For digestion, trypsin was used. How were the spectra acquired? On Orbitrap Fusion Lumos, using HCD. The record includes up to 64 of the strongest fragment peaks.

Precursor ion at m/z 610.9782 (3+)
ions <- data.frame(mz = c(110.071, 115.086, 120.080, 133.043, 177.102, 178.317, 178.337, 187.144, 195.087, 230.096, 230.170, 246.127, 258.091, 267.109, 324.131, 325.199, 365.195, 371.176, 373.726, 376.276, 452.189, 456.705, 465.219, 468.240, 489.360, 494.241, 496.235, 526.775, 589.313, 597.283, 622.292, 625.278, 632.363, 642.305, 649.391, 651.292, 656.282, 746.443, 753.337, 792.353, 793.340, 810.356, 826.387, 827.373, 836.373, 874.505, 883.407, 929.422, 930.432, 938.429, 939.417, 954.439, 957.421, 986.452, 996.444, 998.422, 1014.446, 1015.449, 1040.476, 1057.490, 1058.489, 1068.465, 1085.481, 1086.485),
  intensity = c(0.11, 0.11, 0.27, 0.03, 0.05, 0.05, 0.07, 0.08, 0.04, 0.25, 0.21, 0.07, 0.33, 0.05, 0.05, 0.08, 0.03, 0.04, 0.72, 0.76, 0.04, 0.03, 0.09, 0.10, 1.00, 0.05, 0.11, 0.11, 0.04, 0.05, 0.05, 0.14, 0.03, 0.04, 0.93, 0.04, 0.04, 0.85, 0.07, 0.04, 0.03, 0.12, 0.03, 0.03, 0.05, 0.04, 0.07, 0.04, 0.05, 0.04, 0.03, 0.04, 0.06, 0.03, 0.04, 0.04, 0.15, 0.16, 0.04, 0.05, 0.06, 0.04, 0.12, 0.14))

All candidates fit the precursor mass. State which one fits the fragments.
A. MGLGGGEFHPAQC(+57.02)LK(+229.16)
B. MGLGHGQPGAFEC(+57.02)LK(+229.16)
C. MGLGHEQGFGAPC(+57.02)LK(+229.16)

MGLGHEQGFGAPC(+57.02)LK(+229.16) (C).

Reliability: 99%
Fragment assignments: imm(H) at 110.071 | imm(F) at 120.080 | imm(C(cam)) at 133.043 | int GH at 195.087 | int PC(+57.02)-CO at 230.096 | whole tag at 230.170 | int PC(+57.02) at 258.091 | int HE at 267.109 | int GHE at 324.131 | y3++ at 325.199 | int GLGH at 365.195 | int PC(+57.02)L at 371.176 | y4++ at 373.726 | y1 at 376.276 | int GHEQ at 452.189 | a5 at 468.240 | y2 at 489.360 | b5 at 496.235 | a6 at 597.283 | b6 at 625.278 | y3-NH3 at 632.363 | y3 at 649.391 | y4 at 746.443 | b7 at 753.337 | b8-H2O at 792.353 | b8 at 810.356 | y6 at 874.505 | b9-H2O at 939.417 | b9 at 957.421 | a10 at 986.452 | b10-H2O at 996.444 | b10 at 1014.446 | b10 isotope at 1015.449 | a11 at 1057.490 | a11 isotope at 1058.489 | b11-NH3 at 1068.465 | b11 at 1085.481 | b11 isotope at 1086.485